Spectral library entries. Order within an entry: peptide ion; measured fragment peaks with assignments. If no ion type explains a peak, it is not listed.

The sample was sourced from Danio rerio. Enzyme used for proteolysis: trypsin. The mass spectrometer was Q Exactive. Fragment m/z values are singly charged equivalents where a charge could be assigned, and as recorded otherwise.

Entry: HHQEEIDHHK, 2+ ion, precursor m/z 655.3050
110.071/81(imm. H)  129.102/11(y1-H2O+)
130.086/4(y1-NH3+)  147.113/9(y1+)
247.130/9(a2+)  266.122/5(internal HQ)
266.160/10(y2-H2O+)  275.125/50(b2+)
284.171/19(y2+)  385.171/7(b3-H2O+)
421.231/11(y3+)  513.717/7(b8++)
582.245/6(b9++)  889.379/20(b7+)
998.437/6(a8+)  1017.461/5(y8-H2O+)
1026.435/11(b8+)  1035.484/12(y8+)
1154.531/7(y9-H2O+)  1172.542/35(y9+)
1309.599/100(prec+)
ID confidence: 99%